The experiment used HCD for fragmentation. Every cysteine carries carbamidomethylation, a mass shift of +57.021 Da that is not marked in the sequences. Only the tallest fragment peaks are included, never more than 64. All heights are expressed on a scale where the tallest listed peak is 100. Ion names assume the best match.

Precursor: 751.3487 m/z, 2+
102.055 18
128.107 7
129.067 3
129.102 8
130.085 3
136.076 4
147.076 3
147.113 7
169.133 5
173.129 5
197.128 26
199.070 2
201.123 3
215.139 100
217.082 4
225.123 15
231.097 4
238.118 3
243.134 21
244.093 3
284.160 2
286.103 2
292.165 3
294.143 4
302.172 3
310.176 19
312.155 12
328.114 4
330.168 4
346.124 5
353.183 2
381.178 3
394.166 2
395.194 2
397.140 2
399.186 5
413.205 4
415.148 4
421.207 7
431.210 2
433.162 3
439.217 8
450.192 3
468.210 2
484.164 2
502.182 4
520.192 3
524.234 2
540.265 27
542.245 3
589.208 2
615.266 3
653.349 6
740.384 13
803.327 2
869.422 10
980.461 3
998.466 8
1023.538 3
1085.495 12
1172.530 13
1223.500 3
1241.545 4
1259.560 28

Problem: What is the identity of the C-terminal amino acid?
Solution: That is lysine (K).

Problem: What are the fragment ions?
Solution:
147.113  y1 +K
310.176  y2 +Y
439.217  y3 +E
540.265  y4 +T
653.349  y5 +I
740.384  y6 +S
869.422  y7 +E
998.466  y8 +E
1085.495  y9 +S
1172.530  y10 +S
1259.560  y11 +S
243.134  b2 +(+42.01)-SL
330.168  b3 +S
129.102  y1-H2O
130.085  y1-NH3
292.165  y2-H2O
421.207  y3-H2O
980.461  y8-H2O
1241.545  y11-H2O
225.123  b2-H2O
312.155  b3-H2O
399.186  b4-H2O
615.266  b6-H2O
102.055  a1
215.139  a2
302.172  a3
173.129  int LS-CO
199.070  int SE-H2O
201.123  int LS
217.082  int SE
231.097  int TE
328.114  int SEE-H2O
346.124  int SEE
431.210  int ESIT
136.076  imm Y

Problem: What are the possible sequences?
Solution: (+42.01)-SLSSSEESITEYK (confidence 99%)